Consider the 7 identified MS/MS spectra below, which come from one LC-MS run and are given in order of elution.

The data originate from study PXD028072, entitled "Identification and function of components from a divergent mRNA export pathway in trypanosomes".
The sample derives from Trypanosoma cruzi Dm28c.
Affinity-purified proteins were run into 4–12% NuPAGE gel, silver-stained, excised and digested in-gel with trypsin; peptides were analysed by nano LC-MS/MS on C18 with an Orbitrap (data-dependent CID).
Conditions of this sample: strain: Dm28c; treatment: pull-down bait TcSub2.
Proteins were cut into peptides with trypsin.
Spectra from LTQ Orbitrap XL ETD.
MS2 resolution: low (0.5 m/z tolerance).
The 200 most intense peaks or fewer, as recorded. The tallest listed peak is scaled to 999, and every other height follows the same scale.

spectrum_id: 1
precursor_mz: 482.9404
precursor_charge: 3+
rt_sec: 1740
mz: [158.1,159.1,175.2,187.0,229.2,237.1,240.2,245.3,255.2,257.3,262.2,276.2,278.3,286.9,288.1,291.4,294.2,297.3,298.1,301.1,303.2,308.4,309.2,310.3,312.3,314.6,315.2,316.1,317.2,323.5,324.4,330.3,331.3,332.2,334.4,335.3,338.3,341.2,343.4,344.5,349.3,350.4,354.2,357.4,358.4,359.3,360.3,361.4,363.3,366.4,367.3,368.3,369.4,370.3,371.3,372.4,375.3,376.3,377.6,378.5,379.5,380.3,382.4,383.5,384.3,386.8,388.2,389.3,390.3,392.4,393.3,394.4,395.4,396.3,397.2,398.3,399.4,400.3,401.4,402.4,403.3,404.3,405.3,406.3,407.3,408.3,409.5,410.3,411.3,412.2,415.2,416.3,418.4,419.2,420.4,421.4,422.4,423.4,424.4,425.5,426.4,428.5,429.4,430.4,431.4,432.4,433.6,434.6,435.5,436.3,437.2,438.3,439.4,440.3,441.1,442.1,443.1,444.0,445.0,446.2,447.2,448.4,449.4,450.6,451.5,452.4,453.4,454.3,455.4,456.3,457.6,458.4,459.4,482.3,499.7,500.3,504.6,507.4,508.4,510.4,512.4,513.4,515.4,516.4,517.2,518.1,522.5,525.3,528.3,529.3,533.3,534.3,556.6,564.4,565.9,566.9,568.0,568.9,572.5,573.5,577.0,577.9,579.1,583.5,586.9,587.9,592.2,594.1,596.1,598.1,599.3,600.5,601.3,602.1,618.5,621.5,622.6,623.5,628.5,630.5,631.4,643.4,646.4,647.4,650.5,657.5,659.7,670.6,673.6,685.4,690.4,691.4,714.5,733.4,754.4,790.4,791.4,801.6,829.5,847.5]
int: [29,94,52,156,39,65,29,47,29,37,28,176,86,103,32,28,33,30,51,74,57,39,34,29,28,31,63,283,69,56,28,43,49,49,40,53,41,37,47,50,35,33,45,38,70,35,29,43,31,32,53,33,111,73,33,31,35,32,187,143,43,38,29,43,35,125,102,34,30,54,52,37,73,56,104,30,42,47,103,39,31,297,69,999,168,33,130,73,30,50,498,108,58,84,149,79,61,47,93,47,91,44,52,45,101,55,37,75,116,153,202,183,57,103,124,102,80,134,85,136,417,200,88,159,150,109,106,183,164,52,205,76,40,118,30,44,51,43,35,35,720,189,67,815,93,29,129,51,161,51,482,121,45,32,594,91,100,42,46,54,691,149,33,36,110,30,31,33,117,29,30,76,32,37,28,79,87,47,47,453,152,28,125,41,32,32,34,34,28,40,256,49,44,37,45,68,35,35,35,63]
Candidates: {"KKPFVGGSLETQR": "99%"}
Calculated mass: 1445.7991 Da
Order not fixed by the main ion series: P3-V5, Q12-R13
Fragment ions:
  303.2 y2
  401.4 b8^2
  404.3 y3
  405.3 y3 iso1
  424.4 y8^2
  522.5 b10^2
  533.3 y4
  534.3 y4 iso1
  596.1 y11^2
  646.4 y5
  647.4 y5 iso1
  733.4 y6
  790.4 y7
  791.4 y7 iso1

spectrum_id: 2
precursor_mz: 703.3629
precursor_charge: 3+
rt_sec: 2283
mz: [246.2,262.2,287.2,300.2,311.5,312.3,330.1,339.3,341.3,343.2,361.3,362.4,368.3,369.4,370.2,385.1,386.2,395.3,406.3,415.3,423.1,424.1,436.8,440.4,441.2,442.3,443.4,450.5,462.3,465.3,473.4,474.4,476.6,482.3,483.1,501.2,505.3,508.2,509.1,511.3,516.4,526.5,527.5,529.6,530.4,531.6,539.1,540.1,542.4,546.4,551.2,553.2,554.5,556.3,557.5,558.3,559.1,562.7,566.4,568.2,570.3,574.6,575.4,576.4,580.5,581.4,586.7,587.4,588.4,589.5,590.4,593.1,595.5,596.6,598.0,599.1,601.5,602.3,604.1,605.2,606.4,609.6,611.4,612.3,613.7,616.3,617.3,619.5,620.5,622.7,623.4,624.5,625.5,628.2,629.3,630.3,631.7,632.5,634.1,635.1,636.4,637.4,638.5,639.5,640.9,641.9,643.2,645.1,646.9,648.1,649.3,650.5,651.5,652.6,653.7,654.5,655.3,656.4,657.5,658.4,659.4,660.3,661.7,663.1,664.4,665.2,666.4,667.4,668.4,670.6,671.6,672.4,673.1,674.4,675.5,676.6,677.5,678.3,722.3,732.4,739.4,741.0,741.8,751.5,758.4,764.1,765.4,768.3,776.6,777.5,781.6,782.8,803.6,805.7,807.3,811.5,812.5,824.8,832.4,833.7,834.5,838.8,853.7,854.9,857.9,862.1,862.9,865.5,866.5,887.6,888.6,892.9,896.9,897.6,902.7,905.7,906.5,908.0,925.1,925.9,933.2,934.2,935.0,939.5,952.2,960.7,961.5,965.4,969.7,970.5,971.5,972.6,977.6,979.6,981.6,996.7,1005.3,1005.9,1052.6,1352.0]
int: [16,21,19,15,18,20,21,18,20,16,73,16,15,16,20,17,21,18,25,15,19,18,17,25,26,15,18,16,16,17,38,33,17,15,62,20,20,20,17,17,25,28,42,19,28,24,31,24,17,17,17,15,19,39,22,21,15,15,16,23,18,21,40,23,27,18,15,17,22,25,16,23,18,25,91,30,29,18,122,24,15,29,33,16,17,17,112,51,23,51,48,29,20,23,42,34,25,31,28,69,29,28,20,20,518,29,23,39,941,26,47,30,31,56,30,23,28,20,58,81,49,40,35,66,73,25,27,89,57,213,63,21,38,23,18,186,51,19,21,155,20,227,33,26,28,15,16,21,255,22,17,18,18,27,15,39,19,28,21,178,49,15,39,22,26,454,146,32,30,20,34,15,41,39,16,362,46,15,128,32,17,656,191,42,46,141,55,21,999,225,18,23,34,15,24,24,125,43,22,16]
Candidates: {"VAAGSGNAENGQLQHVTLVDK": "99%"}
Calculated mass: 2107.0658 Da
Order not fixed by the main ion series: N10-Q12, T17-L18, D20-K21
Fragment ions:
  262.2 y2
  361.3 y3
  362.4 y3 iso1
  386.2 b5
  575.4 y5
  604.1 y17^3
  646.9 y19^3
  667.4 y12-18^2
  670.6 y20^3
  674.4 y6
  676.6 y12^2
  741.0 y13^2
  776.6 y14^2
  811.5 y7
  812.5 y7 iso1
  833.7 y15^2
  862.1 y16^2
  905.7 y17^2
  925.1 y18-18^2
  934.2 y18^2
  939.5 y8
  960.7 y19-18^2
  969.7 y19^2
  1005.3 y20^2
  1052.6 y9

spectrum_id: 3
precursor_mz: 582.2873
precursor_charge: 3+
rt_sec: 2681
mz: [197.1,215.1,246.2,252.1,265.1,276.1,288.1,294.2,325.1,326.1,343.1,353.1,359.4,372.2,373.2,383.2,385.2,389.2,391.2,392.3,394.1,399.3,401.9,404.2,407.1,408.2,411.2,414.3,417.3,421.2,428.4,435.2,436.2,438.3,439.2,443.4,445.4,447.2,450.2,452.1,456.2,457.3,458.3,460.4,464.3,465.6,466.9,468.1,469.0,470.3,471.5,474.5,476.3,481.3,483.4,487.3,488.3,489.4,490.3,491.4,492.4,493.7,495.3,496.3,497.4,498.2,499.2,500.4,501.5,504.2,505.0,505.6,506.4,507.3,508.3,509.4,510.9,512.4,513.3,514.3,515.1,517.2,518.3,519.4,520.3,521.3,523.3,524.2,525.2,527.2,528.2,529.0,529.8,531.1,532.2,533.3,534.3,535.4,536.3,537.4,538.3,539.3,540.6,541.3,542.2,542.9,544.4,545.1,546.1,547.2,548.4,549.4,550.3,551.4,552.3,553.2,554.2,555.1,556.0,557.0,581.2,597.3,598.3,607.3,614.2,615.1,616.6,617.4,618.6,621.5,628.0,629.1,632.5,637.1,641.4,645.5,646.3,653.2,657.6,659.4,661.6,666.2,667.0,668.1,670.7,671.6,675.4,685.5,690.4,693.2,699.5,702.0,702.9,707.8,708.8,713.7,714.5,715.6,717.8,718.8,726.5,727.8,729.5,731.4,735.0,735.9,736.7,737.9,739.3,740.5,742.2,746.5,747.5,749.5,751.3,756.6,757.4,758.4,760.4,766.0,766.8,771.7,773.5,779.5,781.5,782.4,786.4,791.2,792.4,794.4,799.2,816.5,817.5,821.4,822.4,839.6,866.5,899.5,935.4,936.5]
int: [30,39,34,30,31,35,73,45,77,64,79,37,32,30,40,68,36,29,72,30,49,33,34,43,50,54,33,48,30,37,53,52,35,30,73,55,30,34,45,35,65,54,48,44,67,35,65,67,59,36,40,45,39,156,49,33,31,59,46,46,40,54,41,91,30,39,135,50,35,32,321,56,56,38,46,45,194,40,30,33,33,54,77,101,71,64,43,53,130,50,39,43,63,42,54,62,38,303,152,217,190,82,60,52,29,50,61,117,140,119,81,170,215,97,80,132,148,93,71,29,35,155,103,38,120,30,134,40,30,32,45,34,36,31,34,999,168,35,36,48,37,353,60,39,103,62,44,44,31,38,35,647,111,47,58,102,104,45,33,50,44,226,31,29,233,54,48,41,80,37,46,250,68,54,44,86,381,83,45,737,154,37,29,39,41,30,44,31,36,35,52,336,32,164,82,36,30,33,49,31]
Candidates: {"ITQLGYSC(cam)YYIHAR": "99%"}
Calculated mass: 1743.8403 Da
Order not fixed by the main ion series: G5-Y6, S7-Y10, H12-R14
Fragment ions:
  215.1 b2
  383.2 y3
  496.3 y4
  497.4 y4 iso1
  535.4 y8^2
  645.5 y10^2
  702.0 y11^2
  766.0 y12^2
  816.5 y13^2

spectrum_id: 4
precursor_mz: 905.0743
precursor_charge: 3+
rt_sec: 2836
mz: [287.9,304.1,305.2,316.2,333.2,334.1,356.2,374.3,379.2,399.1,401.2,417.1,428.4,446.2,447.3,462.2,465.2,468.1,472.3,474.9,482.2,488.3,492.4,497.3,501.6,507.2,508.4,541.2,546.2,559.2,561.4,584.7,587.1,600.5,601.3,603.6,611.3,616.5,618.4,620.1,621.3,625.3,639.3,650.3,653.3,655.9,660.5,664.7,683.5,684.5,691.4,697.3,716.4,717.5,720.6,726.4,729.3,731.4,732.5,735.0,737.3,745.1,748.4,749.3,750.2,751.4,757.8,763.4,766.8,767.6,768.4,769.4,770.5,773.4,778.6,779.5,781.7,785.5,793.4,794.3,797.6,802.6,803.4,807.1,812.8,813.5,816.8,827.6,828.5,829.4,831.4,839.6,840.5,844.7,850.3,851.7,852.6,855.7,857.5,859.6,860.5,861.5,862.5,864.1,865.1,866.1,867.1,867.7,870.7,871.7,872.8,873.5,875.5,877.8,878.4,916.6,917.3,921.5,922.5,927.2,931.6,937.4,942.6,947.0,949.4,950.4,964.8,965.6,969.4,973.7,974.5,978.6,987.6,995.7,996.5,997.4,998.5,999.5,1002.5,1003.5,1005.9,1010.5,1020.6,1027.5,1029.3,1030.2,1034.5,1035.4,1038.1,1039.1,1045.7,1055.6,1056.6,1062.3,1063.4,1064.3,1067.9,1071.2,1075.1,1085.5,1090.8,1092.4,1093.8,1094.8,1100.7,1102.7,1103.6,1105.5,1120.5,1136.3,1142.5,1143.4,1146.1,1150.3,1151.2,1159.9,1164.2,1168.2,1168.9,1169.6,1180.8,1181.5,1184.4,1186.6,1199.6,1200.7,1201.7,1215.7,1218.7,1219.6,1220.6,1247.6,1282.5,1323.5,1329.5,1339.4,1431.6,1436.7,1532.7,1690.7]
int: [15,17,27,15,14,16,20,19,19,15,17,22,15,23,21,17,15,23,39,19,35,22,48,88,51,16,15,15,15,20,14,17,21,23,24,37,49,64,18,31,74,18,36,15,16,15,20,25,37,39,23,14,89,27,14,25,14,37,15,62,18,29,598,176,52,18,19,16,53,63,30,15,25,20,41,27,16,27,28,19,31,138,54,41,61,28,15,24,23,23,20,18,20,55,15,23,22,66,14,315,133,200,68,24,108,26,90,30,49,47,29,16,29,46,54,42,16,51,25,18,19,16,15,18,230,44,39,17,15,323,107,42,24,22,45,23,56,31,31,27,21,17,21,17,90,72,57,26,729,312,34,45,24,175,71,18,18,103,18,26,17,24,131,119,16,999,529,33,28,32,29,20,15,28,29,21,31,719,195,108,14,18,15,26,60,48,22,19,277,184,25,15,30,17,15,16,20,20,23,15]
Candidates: {"GGYTMEEDLNATSLNDM(ox)GDSVPKPR": "99%"}
Calculated mass: 2712.2007 Da
Taxon: Trypanosoma cruzi
Order not fixed by the main ion series: D8-L9, S13-D16, M17-D19, S20-V21, P22-R25
Fragment ions:
  497.3 y4
  639.3 b6
  683.5 y6
  716.4 y13^2
  802.6 y15^2
  859.6 y16^2
  865.1 b8-18
  866.1 b8-18 iso1
  867.1 y23^3
  949.4 b18-18^2
  973.7 y18^2
  996.5 b9
  997.4 b9 iso1
  1002.5 y9
  1029.3 y19-18^2 or y19-17^2
  1038.1 y19^2
  1093.8 y20-18^2
  1102.7 y20^2
  1168.2 y21^2
  1218.7 y22^2
  1282.5 b12
  1532.7 y14

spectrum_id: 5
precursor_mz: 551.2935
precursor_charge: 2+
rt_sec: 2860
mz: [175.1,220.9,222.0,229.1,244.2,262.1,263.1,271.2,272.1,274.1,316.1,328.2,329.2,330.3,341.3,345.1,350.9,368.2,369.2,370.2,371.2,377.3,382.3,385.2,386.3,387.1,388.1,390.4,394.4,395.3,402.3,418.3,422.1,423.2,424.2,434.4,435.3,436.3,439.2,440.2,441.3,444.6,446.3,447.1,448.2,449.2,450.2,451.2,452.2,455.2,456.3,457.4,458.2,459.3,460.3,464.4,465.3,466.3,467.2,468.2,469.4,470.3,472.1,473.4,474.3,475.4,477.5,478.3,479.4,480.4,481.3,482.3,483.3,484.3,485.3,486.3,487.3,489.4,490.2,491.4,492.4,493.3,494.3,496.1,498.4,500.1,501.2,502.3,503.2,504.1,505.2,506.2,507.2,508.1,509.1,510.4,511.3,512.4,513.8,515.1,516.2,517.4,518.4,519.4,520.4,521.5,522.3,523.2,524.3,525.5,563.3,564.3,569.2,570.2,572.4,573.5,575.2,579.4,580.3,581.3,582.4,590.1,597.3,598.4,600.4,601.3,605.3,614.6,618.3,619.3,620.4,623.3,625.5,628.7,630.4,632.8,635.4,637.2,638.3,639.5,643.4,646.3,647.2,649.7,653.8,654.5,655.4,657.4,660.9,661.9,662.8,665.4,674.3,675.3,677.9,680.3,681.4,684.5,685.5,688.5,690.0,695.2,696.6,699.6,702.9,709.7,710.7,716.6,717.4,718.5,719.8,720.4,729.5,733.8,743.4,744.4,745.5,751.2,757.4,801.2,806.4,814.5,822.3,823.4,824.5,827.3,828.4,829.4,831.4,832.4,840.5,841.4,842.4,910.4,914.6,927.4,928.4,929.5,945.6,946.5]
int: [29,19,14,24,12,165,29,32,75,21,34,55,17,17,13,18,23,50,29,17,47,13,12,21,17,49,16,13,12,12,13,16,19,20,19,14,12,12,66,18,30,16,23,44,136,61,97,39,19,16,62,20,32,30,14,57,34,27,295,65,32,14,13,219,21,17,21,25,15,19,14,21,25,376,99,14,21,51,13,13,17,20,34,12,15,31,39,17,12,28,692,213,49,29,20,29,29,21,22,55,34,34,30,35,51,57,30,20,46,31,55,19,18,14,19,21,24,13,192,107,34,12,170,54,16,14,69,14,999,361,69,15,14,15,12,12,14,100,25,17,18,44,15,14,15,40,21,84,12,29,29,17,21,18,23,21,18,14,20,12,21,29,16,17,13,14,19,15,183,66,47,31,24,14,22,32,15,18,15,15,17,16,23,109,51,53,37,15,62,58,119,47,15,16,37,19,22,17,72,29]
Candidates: {"GVNNVLGWSR": "99%"}
Calculated mass: 1100.5727 Da
Order not fixed by the main ion series: G1-V2
Fragment ions:
  175.1 y1
  262.1 y2
  368.2 b4-17
  385.2 b4
  448.2 y3
  467.2 b5-17
  468.2 b5-17 iso1
  473.4 y8^2
  484.3 b5
  485.3 b5 iso1
  505.2 y4
  506.2 y4 iso1
  580.3 b6-17
  597.3 b6
  598.4 b6 iso1
  618.3 y5
  619.3 y5 iso1
  717.4 y6
  718.5 y6 iso1
  823.4 b8-17
  824.5 b8-17 iso1
  831.4 y7
  840.5 b8
  841.4 b8 iso1
  945.6 y8
  946.5 y8 iso1

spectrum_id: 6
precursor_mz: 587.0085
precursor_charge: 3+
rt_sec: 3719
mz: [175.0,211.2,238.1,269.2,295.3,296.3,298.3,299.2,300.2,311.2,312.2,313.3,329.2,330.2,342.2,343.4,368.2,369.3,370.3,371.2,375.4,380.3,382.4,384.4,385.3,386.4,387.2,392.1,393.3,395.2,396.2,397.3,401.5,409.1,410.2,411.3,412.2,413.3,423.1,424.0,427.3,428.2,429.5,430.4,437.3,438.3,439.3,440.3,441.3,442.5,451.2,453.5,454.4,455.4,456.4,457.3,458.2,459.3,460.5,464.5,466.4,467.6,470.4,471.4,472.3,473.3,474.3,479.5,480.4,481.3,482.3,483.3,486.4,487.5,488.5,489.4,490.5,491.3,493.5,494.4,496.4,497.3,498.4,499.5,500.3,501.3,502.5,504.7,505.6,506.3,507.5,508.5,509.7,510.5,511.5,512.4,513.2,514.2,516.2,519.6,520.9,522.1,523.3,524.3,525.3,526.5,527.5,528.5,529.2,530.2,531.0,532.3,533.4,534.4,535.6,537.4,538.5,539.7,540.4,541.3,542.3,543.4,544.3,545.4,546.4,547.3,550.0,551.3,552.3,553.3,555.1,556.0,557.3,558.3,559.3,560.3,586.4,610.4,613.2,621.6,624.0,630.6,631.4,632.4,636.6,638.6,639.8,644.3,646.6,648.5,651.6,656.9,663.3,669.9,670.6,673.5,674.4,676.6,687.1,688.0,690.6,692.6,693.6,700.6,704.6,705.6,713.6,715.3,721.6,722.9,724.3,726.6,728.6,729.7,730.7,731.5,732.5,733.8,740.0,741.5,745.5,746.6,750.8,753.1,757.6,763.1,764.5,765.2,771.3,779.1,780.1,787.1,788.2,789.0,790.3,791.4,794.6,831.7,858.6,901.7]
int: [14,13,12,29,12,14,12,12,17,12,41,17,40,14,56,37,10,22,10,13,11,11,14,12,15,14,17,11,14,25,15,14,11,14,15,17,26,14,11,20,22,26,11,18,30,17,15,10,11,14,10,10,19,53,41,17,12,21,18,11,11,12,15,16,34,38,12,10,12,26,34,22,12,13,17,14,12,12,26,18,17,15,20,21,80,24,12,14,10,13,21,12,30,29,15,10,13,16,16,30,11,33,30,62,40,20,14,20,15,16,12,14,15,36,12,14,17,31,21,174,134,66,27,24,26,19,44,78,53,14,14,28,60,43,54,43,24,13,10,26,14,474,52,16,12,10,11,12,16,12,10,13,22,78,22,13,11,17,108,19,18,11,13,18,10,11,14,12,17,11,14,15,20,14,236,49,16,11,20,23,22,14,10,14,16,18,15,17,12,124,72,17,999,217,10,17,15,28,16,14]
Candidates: {"ALDSLIQTAFRPVVTK": "99%"}
Calculated mass: 1758.0040 Da
Taxon: Trypanosoma cruzi
Order not fixed by the main ion series: A1-L2, I6-Q7, T8-K16
Fragment ions:
  500.3 b5
  501.3 b5 iso1
  630.6 y11^2
  687.1 y12^2
  730.7 y13^2
  741.5 b7
  779.1 y14-18^2
  788.2 y14^2

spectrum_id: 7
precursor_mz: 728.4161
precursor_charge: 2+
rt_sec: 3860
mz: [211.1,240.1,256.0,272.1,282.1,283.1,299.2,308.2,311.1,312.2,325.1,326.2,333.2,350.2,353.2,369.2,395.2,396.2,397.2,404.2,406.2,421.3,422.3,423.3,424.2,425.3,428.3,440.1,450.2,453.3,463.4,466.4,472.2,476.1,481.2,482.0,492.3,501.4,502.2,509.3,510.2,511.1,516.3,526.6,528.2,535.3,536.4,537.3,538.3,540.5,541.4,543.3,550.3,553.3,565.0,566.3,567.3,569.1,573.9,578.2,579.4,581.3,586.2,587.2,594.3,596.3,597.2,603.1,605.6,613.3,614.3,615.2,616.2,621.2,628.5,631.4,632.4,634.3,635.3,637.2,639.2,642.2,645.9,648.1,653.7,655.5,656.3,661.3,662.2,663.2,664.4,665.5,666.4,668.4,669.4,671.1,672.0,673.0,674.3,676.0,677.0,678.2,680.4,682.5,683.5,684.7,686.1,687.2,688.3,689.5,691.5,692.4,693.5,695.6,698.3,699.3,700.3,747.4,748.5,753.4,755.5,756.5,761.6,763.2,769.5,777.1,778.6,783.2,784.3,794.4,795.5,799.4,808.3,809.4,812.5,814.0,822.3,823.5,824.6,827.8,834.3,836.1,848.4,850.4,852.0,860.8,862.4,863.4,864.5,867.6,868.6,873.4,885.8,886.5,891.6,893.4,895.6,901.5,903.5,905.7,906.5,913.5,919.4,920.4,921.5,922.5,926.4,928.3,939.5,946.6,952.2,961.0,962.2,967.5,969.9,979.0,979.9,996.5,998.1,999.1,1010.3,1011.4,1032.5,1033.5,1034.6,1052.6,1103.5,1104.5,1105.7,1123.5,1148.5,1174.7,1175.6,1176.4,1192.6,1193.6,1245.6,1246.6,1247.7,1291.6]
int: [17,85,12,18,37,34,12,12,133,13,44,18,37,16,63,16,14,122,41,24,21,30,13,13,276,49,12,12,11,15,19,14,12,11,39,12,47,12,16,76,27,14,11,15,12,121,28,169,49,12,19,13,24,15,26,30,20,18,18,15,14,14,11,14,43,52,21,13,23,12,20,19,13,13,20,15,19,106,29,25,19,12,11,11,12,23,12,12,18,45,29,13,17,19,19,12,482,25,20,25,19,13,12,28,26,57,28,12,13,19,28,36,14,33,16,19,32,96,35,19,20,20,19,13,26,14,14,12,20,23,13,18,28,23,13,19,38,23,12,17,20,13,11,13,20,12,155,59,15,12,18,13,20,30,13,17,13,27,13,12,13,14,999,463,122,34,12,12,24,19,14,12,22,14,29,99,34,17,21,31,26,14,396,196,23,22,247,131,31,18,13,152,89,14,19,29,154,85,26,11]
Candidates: {"LPAAALGDIVMASVK": "99%"}
Calculated mass: 1454.8167 Da
Order not fixed by the main ion series: S13-K15
Fragment ions:
  282.1 b3
  325.1 a4
  333.2 y3
  353.2 b4
  396.2 a5
  404.2 y4
  406.2 b5-18
  424.2 b5
  425.3 b5 iso1
  509.3 a6
  535.3 y5
  536.4 y5 iso1
  537.3 b6
  538.3 b6 iso1
  566.3 a7
  594.3 b7
  634.3 y6
  635.3 y6 iso1
  672.0 y14^2
  747.4 y7
  748.5 y7 iso1
  794.4 a9
  822.3 b9
  823.5 b9 iso1
  862.4 y8
  863.4 y8 iso1
  901.5 y9-18
  919.4 y9
  920.4 y9 iso1
  1032.5 y10
  1033.5 y10 iso1
  1052.6 b11
  1103.5 y11
  1104.5 y11 iso1
  1174.7 y12
  1175.6 y12 iso1
  1245.6 y13
  1246.6 y13 iso1